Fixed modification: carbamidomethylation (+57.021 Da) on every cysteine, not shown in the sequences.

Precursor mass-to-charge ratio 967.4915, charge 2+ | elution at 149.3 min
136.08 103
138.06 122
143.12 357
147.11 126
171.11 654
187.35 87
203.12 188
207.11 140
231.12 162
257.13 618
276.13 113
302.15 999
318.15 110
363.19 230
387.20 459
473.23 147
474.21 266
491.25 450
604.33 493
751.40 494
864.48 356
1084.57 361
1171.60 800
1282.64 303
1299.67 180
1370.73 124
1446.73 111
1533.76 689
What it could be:
* AVMVSFQSGYLFIQTDK (prob. 0.99)
Modifications: none
Chemical formula: C89H136N20O26S
Mass error: +1.5 ppm
Intensity explained: 81%
Bonds covered: 12 of 16
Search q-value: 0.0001
Observed mass: 1932.968 Da
Peak annotations: 136.08 is Imm-Y, 143.12 is a2, 147.11 is y1, 171.11 is b2, 203.12 is int(VM-CO), 231.12 is int(VM), 276.13 is int(FQ), 302.15 is b3, 318.15 is int(MVS), 363.19 is y3, 473.23 is y4-H2O, 474.21 is y4-NH3, 491.25 is y4, 604.33 is y5, 751.40 is y6, 864.48 is y7, 1084.57 is y9, 1171.60 is y10, 1282.64 is y11-NH3, 1446.73 is y12, 1533.76 is y13

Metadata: Proteins were digested with trypsin. Instrument used: Q Exactive Plus.